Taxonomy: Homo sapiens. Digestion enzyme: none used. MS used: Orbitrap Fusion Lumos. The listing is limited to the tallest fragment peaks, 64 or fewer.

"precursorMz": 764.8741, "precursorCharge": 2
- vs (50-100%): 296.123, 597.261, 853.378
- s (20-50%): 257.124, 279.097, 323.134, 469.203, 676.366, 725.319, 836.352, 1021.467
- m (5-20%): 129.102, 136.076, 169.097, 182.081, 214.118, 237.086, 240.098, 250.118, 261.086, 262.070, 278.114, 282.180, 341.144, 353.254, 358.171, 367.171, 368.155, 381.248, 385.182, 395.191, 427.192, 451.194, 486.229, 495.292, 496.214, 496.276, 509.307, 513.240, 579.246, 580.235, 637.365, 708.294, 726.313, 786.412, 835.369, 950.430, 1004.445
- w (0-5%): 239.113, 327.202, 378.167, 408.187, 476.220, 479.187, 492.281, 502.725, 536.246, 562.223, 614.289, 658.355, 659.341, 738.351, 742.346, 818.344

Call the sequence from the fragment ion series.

The 2+ precursor ion, m/z 764.8741, has neutral mass 1527.734 Da.

The y ions, taken from the C-terminus, build up from water plus a proton (19.018):
y1 182.081: +163.063 = Y
y2 296.123: +114.042 = N
y3 395.191: +99.068 = V
y? 676.366: +281.175 = a gap, left open
Between the last y ion and the whole peptide (MH+): 852.37 = a gap, left open

b series, read from the N-terminus, starting from a proton (1.007):
b? 341.144: +340.137 = a gap, left open
b? 469.203: +128.059 = Q
b? 597.261: +128.058 = Q
b? 725.319: +128.058 = Q
b? 853.378: +128.059 = Q
b? 950.430: +97.052 = P
b? 1021.467: +71.037 = A

Joining the ladders at b 1021.467 and y 395.191: 113.09 = L/I

Result: {340.137}QQQQPALVNY, incomplete where a mass is shown. L is written for L/I.

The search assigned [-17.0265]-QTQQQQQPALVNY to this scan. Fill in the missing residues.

[-17.0265]-QTQ accounts for the 340.137 gap (calc. 340.138).
The whole peptide comes to 1527.732 Da, against 1527.734 measured.

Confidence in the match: 0.99
Fragment matches: 182.081 -> y(1) +Y; 296.123 -> y(2) +N; 395.191 -> y(3) +V; 676.366 -> y(6) +PAL; 341.144 -> b(3) +[-17.0265]-QTQ; 469.203 -> b(4) +Q; 597.261 -> b(5) +Q; 725.319 -> b(6) +Q; 853.378 -> b(7) +Q; 950.430 -> b(8) +P; 1021.467 -> b(9) +A; 278.114 -> y(2)-H2O; 279.097 -> y(2)-NH3; 378.167 -> y(3)-NH3; 659.341 -> y(6)-NH3; 323.134 -> b(3)-H2O; 451.194 -> b(4)-H2O; 579.246 -> b(5)-H2O; 580.235 -> b(5)-NH3; 708.294 -> b(6)-NH3; 835.369 -> b(7)-H2O; 836.352 -> b(7)-NH3; 1004.445 -> b(9)-NH3; 169.097 -> int(PA); 214.118 -> int(VN); 257.124 -> int(QQ); 282.180 -> int(PAL); 327.202 -> int(LVN); 358.171 -> int(TQQ); 381.248 -> int(PALV); 385.182 -> int(QQQ); 486.229 -> int(TQQQ); 495.292 -> int(PALVN); 513.240 -> int(QQQQ); 136.076 -> Imm-Y